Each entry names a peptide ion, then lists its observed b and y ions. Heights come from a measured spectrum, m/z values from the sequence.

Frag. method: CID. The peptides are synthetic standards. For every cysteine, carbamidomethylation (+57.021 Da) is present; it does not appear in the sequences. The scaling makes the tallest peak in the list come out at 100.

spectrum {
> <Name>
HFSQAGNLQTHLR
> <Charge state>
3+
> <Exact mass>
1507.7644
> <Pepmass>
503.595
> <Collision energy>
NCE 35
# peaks
143.0709: 1% <b2(2+)>
175.1190: 10% <y1>
213.1346: 10% <y3(2+)>
250.6162: 1% <b4(2+)>
263.6584: 5% <y4(2+)>
285.1346: 35% <b2>
286.1348: 9% <b5(2+)>
288.2030: 15% <y2>
314.6455: 3% <b6(2+)>
327.6877: 3% <y5(2+)>
371.6670: 7% <b7(2+)>
372.1666: 3% <b3>
384.2298: 12% <y6(2+)>
425.2619: 29% <y3>
428.2090: 37% <b8(2+)>
441.2512: 9% <y7(2+)>
469.7620: 11% <y8(2+)>
492.2383: 100% <b9(2+)>
500.2252: 1% <b4>
505.2805: 1% <y9(2+)>
526.3096: 66% <y4>
542.7621: 3% <b10(2+)>
569.3098: 7% <y10(2+)>
571.2623: 15% <b5>
611.2916: 13% <b11(2+)>
612.8258: 41% <y11(2+)>
628.2838: 12% <b6>
654.3682: 69% <y5>
667.8336: 12% <b12(2+)>
686.3600: 65% <y12(2+)>
742.3267: 41% <b7>
767.4523: 10% <y6>
855.4108: 8% <b8>
881.4952: 3% <y7>
938.5167: 4% <y8>
983.4694: 3% <b9>
1009.5538: 3% <y9>
1084.5171: 1% <b10>
1137.6123: 1% <y10>
}

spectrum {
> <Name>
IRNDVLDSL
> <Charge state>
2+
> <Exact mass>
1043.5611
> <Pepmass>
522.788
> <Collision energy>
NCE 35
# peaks
219.1339: 14% <y2>
250.1348: 2% <b4(2+)>
270.1924: 3% <b2>
299.6690: 1% <b5(2+)>
334.1609: 9% <y3>
356.2110: 2% <b6(2+)>
384.2354: 3% <b3>
413.7245: 9% <b7(2+)>
447.2449: 17% <y4>
457.2405: 100% <b8(2+)>
466.2458: 12% <y8(2+)>
499.2623: 15% <b4>
546.3134: 1% <y5>
598.3307: 23% <b5>
661.3403: 1% <y6>
711.4148: 33% <b6>
775.3832: 2% <y7>
826.4418: 29% <b7>
913.4738: 21% <b8>
931.4843: 2% <y8>
}

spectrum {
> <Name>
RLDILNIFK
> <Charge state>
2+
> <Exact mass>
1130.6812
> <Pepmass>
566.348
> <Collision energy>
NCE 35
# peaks
261.1577: 1% <y4(2+)>
270.1924: 2% <b2>
294.1812: 33% <y2>
306.1974: 3% <b5(2+)>
363.2189: 3% <b6(2+)>
374.2418: 1% <y6(2+)>
385.2194: 30% <b3>
407.2653: 7% <y3>
419.7609: 5% <b7(2+)>
431.7553: 1% <y7(2+)>
488.2973: 1% <y8(2+)>
493.2951: 1% <b8(2+)>
498.3035: 16% <b4>
521.3082: 7% <y4>
611.3875: 17% <b5>
634.3923: 4% <y5>
725.4304: 74% <b6>
747.4763: 27% <y6>
838.5145: 100% <b7>
862.5033: 4% <y7>
975.5873: 5% <y8>
985.5829: 58% <b8>
}

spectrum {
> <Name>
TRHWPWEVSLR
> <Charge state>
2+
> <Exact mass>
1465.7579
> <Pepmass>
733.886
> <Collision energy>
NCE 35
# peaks
258.1561: 15% <b2>
288.2030: 9% <y2>
302.1767: 2% <y5(2+)>
375.2350: 6% <y3>
395.2150: 8% <b3>
395.2163: 8% <y6(2+)>
432.7168: 5% <b6(2+)>
443.7427: 2% <y7(2+)>
474.3035: 63% <y4>
497.2381: 7% <b7(2+)>
546.7723: 9% <b8(2+)>
581.2943: 48% <b4>
590.2883: 10% <b9(2+)>
603.3461: 11% <y5>
605.3118: 9% <y9(2+)>
646.8304: 6% <b10(2+)>
678.3470: 10% <b5>
683.3624: 4% <y10(2+)>
789.4254: 4% <y6>
864.4264: 9% <b6>
886.4781: 100% <y7>
993.4689: 53% <b7>
1072.5575: 42% <y8>
1092.5374: 19% <b8>
1179.5695: 4% <b9>
1209.6163: 83% <y9>
1292.6534: 20% <b10>
}